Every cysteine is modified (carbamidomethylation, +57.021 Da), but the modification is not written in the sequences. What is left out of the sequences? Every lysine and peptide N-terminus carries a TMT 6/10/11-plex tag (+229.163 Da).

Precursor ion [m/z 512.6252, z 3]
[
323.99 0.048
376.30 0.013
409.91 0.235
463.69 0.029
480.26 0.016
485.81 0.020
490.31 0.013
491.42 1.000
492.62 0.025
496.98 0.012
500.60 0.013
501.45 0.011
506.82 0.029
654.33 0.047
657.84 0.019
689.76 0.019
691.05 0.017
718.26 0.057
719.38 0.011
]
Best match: LM[Oxidation]LDGDRNK [almost certain]
PTMs: oxidation on M2 | Elemental formula: C59[13C]8H116N16[15N]2O20S | Intensity explained: 23% | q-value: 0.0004 | Protein: Plastin-3 (PLS3, P13797) | Position in protein: 60-68 | Species: Homo sapiens | Neutral mass: 1534.854 Da
Annotation: 409.91 y5^2+; 718.26 b4; 323.99 y3^2+; 506.82 p-H2O^3+; 719.38 b4 13C

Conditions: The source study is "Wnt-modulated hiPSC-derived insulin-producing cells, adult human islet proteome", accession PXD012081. The analysed material came from Homo sapiens. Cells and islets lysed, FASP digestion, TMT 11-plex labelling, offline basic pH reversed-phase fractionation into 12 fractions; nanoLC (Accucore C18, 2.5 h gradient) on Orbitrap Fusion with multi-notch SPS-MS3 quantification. Sample conditions: run type: fraction series; material: hiPSC-derived pancreatic endocrine cells and adult pancreatic islets (mixed in TMT pool); extract: basic pH reversed-phase peptide fraction. Proteolytic enzyme: trypsin. Acquired on Orbitrap Fusion with CID. Expect fragment mass errors of up to 0.5 m/z.